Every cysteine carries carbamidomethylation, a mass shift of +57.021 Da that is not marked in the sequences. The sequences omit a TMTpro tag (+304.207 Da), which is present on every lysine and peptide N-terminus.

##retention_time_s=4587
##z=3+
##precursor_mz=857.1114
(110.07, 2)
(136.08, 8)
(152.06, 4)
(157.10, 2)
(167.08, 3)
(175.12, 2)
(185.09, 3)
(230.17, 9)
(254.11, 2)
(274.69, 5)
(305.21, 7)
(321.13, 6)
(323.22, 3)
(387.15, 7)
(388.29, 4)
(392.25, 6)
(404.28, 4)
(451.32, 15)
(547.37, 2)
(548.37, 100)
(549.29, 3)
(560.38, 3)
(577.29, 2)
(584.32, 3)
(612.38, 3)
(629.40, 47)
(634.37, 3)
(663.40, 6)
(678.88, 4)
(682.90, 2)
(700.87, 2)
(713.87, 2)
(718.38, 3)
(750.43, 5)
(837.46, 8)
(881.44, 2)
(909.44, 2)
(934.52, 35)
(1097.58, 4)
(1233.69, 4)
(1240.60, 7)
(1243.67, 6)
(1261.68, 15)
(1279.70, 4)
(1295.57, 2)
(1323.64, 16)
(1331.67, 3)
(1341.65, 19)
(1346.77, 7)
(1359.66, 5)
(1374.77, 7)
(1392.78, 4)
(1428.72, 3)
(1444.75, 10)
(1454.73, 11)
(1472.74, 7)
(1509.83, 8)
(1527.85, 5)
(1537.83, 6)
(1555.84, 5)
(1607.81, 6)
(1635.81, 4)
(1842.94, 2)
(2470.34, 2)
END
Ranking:
1) VRS(+79.97)PPSYSTLYPSSDPK - 90%
2) VRSPPS(+79.97)YSTLYPSSDPK - 5%
Too few site-determining ions to place the modification firmly.
Elemental formula: C100[13C]14H180N23[15N]4O37P
Calculated monoisotopic mass: 2568.3122 Da
Precursor mass error: +0.1 ppm
Explained intensity: 73%
Cleavages seen: 11 of 16
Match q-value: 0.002
Protein match: Synaptopodin (Synpo, Q8CC35)
Location: 565-581
Measured neutral mass: 2568.312 Da
Residues whose order the peaks leave open: P4-T9
What each peak is under the best match: immonium Y = 136.08 | internal-PS-CO = 157.10 | internal-PS-H2O = 167.08 | internal-PS = 185.09 | y2++ = 274.69 | intact tag = 305.21 | internal-PSSD = 387.15 | b1 = 404.28 | y1 = 451.32 | y2 = 548.37 | y7++ = 549.29 | b2 = 560.38 | b7-H2O++ = 577.29 | b3-H3PO4 = 629.40 | y3 = 663.40 | y4 = 750.43 | y5 = 837.46 | y6 = 934.52 | y7 = 1097.58 | b8-H2O = 1240.60 | b9-H3PO4 = 1261.68 | a9 = 1331.67 | b9-H2O = 1341.65 | b9 = 1359.66 | b10-H3PO4 = 1374.77 | a10 = 1444.75 | b10-H2O = 1454.73 | b10 = 1472.74 | b11-H3PO4 = 1537.83 | a11 = 1607.81 | b11 = 1635.81 | y14 = 1842.94

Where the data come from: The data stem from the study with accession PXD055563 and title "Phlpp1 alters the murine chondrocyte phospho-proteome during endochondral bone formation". The analysed material came from Mus musculus. The proteins underwent trypsin digestion. The mass spectrometer used for acquisition was Orbitrap Fusion Lumos.